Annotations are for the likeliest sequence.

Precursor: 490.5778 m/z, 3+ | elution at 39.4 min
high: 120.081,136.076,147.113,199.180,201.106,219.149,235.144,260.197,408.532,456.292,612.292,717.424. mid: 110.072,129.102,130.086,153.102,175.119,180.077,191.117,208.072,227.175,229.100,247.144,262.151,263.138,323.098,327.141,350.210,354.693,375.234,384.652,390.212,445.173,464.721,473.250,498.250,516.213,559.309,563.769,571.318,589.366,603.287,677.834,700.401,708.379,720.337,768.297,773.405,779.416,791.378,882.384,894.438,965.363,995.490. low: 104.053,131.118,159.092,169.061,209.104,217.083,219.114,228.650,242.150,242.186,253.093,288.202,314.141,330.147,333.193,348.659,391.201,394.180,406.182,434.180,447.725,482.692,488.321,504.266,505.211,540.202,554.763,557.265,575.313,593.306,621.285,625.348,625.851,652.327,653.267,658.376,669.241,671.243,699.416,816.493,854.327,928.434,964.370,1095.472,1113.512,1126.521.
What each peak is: 175.119 is y1, 288.202 is y2, 456.292 is y4, 228.650 is y4^2+, 571.318 is y5, 708.379 is y6, 354.693 is y6^2+, 779.416 is y7, 390.212 is y7^2+, 894.438 is y8, 447.725 is y8^2+, 995.490 is y9, 498.250 is y9^2+, 1126.521 is y10, 563.769 is y10^2+, 612.292 is y11^2+, 408.532 is y11^3+, 247.144 is b2, 554.763 is y10-18^2+, 603.287 is y11-18^2+, 219.149 is a2, 330.147 is internal-PMT, 445.173 is internal-PMTD, 516.213 is internal-PMTDA, 653.267 is internal-PMTDAH, 104.053 is imm. M, 110.072 is imm. H, 120.081 is imm. F
Leading candidate: FVPMTDAHDPAIR (high, 99%)
Formula: C65H100N18O19S; Share of listed intensity explained: 41%; Bond coverage: 10 of 12; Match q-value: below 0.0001; Source protein: Purine nucleoside phosphorylase (Pden_0524, A1AZE2); Residues: 147-159; Species: Paracoccus denitrificans; Observed mass: 1468.712 Da; Order not fixed by the main ion series: F1-V2, P10-A11

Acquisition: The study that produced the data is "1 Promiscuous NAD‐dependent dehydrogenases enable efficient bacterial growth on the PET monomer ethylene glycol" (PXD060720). Organism: Paracoccus denitrificans SD1. Experimental condition: material: cells. The peptides come from proteins digested with trypsin. MS2 spectra: HCD, acquired on Orbitrap Exploris 480.